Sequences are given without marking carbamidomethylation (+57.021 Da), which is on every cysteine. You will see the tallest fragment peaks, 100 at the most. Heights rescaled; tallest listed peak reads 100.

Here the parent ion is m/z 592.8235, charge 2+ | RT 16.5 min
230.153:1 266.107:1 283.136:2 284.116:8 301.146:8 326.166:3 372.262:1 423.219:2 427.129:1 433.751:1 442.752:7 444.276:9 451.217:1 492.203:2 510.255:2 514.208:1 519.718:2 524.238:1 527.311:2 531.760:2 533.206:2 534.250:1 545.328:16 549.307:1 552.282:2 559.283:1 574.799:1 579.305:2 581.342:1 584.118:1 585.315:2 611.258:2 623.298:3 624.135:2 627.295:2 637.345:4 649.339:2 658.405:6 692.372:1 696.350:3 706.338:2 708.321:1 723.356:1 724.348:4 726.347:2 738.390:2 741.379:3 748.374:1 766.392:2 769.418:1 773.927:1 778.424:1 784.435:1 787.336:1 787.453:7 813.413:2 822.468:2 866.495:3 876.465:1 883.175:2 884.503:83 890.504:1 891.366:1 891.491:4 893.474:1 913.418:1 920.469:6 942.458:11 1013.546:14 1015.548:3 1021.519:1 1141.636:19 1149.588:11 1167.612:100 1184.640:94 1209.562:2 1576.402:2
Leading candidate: [+43.0058]-KEPELTPVTK (prob. 90%)
Intensity explained: 53%
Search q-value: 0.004
Source protein: PH domain-containing protein (PDIGIT_LOCUS1095, A0A9W4U303)
Precursor neutral mass: 1183.632 Da
Ion assignments:
- 1184.640: precursor
- 884.503: y8
- 545.328: y5
- 1013.546: y9
- 444.276: y4
- 301.146: b2
- 442.752: y8^2
- 787.453: y7
- 920.469: b8-NH3
- 658.405: y6
- 724.348: b6-NH3
- 866.495: y8-H2O
- 741.379: b6
- 623.298: b5-NH3
- 283.136: b2-H2O
- 527.311: y5-H2O
- 433.751: y8-H2O^2
- 230.153: y2-H2O
- 723.356: b6-H2O
- 1021.519: b9-NH3

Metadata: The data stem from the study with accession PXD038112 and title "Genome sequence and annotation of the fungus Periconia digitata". In terms of species, the sample is from Periconia digitata. Recorded for this sample: strain: Y3 (CNCM I-4278); material: mycelium. For digestion, trypsin was used. Spectrometer: timsTOF Pro.